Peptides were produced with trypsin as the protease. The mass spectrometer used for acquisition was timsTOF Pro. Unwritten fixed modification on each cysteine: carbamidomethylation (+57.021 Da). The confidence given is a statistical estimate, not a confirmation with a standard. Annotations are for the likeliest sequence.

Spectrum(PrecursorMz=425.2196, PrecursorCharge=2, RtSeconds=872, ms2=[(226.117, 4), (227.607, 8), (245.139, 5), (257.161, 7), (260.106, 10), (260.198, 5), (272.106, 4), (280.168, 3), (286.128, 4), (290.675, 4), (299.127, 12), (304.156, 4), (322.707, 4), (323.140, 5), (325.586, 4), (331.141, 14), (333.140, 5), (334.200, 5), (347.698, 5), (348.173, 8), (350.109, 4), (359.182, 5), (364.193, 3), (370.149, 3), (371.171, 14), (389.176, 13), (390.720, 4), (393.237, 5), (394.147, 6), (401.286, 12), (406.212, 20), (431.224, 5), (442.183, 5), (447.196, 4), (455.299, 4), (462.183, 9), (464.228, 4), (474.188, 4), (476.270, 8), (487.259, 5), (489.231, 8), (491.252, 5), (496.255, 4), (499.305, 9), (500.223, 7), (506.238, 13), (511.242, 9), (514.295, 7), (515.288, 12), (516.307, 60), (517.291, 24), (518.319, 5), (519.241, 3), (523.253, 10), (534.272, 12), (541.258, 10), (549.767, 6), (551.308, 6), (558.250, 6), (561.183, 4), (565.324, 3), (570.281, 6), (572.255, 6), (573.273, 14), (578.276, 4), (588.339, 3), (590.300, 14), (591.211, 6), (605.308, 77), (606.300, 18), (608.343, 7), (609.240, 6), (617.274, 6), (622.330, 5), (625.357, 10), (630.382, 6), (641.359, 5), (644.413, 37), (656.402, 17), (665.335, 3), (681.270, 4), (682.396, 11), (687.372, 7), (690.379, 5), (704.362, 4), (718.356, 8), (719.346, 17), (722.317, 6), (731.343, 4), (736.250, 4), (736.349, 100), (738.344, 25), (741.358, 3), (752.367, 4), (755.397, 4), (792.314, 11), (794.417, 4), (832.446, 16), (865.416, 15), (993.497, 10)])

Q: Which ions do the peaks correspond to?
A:
- 406.212: y3
- 534.272: y4
- 605.308: y5
- 736.349: y6
- 257.161: y2-18
- 558.250: b5-17
- 331.141: int(MAQ)
- 462.183: int(MAQM)

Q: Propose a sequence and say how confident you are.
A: IMAQMQK
Probability: 95%

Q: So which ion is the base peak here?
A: m/z 736.349: y6, the last 6 residues (MAQMQK), charge 1+.

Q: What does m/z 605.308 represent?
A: The peak at m/z 605.308 is assigned to y5, which represents the last 5 residues (AQMQK), charge 1+.

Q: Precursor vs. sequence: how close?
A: Against the calculated m/z of 425.2197, the error is -0.2 ppm.